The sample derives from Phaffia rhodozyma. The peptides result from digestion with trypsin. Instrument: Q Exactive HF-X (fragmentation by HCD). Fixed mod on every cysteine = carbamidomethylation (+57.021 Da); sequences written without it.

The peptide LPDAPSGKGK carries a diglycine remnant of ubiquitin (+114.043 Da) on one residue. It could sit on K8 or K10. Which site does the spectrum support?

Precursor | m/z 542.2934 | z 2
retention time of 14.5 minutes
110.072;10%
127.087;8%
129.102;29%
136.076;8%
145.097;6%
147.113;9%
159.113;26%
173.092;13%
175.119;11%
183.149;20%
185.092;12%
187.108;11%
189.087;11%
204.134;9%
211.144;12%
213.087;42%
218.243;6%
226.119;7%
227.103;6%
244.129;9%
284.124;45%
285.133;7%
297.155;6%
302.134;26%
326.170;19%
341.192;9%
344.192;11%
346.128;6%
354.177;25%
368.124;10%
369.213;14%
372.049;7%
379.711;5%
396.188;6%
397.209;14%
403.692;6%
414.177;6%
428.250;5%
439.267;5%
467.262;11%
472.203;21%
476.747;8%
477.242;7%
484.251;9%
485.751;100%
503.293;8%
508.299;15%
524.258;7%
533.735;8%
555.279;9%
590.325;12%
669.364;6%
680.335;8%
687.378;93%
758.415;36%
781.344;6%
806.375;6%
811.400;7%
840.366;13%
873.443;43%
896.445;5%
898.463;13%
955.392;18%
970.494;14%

y(1) at 147.113 and y(2) at 204.134 will fit K8 but will not fit K10. The site turns out to be K8: LPDAPSGK[GG]GK.

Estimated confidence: high
What each peak is:
129.102	y(1)-H2O
147.113	y(1)
183.149	a(2)
185.092	PS internal
187.108	y(2)-NH3
204.134	y(2)
211.144	b(2)
213.087	PD internal
284.124	PDA internal
326.170	b(3)
344.192	y(6)++
369.213	a(4)
379.711	y(7)++
397.209	b(4)
476.747	y(9)-H2O++
477.242	y(9)-NH3++
484.251	PSGK[GG] internal
485.751	y(9)++
503.293	y(4)
590.325	y(5)
669.364	y(6)-H2O
687.378	y(6)
758.415	y(7)
873.443	y(8)
970.494	y(9)